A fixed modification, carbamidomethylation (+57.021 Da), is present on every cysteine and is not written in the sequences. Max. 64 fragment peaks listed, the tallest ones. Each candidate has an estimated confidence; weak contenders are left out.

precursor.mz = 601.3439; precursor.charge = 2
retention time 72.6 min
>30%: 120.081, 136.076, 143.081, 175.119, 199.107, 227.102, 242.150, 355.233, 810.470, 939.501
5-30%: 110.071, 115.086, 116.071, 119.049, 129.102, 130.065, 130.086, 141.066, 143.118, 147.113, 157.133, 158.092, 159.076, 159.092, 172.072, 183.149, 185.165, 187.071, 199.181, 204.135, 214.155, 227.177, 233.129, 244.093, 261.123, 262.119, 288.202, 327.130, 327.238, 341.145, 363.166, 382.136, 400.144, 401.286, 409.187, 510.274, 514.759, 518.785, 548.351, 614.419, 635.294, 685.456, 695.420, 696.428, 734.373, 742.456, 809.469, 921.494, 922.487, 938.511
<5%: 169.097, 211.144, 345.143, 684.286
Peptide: [Carbamyl]-VVLIVGETGSGK - probable, 90%
Share of listed intensity explained: 23%
Backbone bonds with an ion: 7 of 11
Protein: 3'-5' RNA helicase YTHDC2 (YTHDC2, Q9H6S0)
Residues: 211-222
Protein's organism: Homo sapiens
Neutral mass: 1200.673 Da
Peaks accounted for: 115.086: a1, 129.102: y1-H2O, 130.086: y1-NH3, 143.081: b1, 147.113: y1, 204.135: y2, 214.155: a2, 242.150: b2, 327.238: a3, 355.233: b3, 635.294: y7, 734.373: y8

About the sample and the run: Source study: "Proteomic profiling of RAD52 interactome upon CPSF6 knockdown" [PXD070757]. The origin of the sample is Homo sapiens. Sample details: strain: HEK293T; material: cells; genotype: control shRNA; treatment: RAD52-FLAG bait; extract: anti-FLAG immunoprecipitation. enzyme=trypsin. Which instrument and fragmentation? Q Exactive and HCD.